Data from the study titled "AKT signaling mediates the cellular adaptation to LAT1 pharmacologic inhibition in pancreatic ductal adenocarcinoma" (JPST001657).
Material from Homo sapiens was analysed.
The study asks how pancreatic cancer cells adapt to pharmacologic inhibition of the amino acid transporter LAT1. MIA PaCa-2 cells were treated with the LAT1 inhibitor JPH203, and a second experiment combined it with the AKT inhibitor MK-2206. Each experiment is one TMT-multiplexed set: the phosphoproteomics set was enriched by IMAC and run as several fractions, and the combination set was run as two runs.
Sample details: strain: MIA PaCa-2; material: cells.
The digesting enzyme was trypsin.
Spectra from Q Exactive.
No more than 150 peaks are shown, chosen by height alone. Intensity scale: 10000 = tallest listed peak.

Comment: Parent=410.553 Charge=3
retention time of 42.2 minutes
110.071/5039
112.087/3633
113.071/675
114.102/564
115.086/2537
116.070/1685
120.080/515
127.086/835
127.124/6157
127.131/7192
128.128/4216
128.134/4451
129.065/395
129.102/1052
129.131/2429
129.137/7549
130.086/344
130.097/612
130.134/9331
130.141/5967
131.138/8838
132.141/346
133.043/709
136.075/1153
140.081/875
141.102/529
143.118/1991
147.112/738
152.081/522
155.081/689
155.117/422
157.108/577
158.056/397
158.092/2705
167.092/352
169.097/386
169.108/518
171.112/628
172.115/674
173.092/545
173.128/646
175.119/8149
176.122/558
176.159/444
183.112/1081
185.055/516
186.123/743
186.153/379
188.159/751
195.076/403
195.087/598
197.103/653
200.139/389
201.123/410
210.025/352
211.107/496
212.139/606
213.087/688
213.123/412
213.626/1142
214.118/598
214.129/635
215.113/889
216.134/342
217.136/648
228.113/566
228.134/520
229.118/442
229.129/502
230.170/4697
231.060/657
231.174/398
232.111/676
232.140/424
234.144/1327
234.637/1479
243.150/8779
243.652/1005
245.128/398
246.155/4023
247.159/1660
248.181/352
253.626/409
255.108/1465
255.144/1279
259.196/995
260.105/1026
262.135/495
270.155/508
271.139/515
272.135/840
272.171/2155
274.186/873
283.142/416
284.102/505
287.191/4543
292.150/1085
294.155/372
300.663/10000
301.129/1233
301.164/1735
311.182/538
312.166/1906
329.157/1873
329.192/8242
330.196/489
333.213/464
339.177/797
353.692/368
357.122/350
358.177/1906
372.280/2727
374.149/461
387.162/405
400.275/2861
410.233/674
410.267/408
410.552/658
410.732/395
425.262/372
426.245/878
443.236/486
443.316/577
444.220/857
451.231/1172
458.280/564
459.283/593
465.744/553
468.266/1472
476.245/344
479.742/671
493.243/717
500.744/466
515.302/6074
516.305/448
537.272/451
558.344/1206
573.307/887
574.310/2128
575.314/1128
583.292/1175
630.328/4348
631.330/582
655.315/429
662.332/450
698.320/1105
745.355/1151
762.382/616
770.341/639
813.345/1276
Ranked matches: {"(tmt)-GLDDDRGPR": "99%"}
Calculated monoisotopic mass: 1228.6363 Da
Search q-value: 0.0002
Neutral mass: 1228.637 Da
Fragment matches: imm. R-17 (112.09), int(GP-28) (127.09), reporter ion (127.12), reporter ion (127.13), reporter ion (128.13), reporter ion (128.13), reporter ion (129.13), reporter ion (129.14), reporter ion (130.13), reporter ion (130.14), reporter ion (131.14), reporter ion iso1 (132.14), int(GP) (155.08), y1-18 (157.11), y1-17 (158.09), y1 (175.12), y1 iso1 (176.12), int(LD-28) (201.12), int(RG) (214.13), int(LD) (229.12), tag ion (230.17), int(DD) (231.06), tag ion iso1 (231.17), y4-17(2+) (234.64), y4(2+) (243.15), y4(2+) iso1 (243.65), y2-17 (255.14), a1 (259.20), int(DR) (272.14), y2 (272.17), b1 (287.19), y5-17(2+) (292.15), y5(2+) (300.66), y5(2+) iso1 (301.16), y3-18 (311.18), y3-17 (312.17), int(DRG) (329.16), y3 (329.19), y3 iso1 (330.20), y6(2+) (358.18), a2 (372.28), int(DDR) (387.16), b2 (400.28), p(3+) (410.55), b6(2+) (451.23), y4-17 (468.27), b7(2+) (479.74), b3 (515.30), b3 iso1 (516.31), y5-17 (583.29), b4 (630.33), b4 iso1 (631.33), y6-17 (698.32), b5 (745.36), y7-17 (813.35)